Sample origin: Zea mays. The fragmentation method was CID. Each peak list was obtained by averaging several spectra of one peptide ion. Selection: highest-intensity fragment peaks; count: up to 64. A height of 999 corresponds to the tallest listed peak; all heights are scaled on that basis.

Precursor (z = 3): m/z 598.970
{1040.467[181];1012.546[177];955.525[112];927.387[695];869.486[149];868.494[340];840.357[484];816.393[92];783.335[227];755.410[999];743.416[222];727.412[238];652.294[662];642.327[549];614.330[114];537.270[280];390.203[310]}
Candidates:
#1 TTRPWILSGMDFAGSR (99%)
Modified residues: none; Bonds covered: 8 of 15
Fragment assignments:
{1040.467[181] y10;1012.546[177] b9;955.525[112] b8;927.387[695] y9;869.486[149] b7 iso1;868.494[340] b7;840.357[484] y8;816.393[92] unassigned;783.335[227] y7;755.410[999] b6;743.416[222] unassigned;727.412[238] a6;652.294[662] y6;642.327[549] b5;614.330[114] a5;537.270[280] y5;390.203[310] y4}